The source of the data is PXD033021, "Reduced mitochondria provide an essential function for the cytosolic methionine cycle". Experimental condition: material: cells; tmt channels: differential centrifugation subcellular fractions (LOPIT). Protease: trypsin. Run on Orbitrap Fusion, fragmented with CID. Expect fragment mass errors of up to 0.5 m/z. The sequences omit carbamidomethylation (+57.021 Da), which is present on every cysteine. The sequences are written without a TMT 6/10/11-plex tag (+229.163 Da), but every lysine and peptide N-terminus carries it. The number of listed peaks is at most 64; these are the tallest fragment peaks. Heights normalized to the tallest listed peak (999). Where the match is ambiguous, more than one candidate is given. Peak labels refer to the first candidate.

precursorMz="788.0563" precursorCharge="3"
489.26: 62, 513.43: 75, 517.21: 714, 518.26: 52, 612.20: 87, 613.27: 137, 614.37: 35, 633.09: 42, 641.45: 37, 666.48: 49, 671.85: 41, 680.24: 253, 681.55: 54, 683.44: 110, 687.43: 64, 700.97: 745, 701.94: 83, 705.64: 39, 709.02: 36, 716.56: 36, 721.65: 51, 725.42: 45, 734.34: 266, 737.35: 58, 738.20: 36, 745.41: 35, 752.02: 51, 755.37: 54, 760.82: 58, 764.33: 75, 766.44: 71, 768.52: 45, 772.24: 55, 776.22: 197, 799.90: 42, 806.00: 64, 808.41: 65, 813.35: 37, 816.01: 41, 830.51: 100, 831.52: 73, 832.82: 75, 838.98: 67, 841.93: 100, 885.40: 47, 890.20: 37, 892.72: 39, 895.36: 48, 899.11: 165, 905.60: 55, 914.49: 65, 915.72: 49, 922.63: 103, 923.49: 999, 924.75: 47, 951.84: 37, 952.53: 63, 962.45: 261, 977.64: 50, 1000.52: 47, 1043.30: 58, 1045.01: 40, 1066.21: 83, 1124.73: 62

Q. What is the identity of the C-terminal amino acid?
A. Arginine (R).

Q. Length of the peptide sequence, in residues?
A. 20 amino acid residues.

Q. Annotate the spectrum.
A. 513.43 -> b3, 517.21 -> y5, 518.26 -> y5 M+1, 612.20 -> b4, 680.24 -> y6, 683.44 -> b5, 734.34 -> b12++, 808.41 -> y7, 830.51 -> b6, 841.93 -> b14++, 895.36 -> y8, 923.49 -> b15++, 952.53 -> y9, 977.64 -> b7, 1066.21 -> b18++, 1124.73 -> b8

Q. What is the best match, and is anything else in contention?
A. SPVVAFM[+15.9949]FTGQGSQYPGMGR (0.99)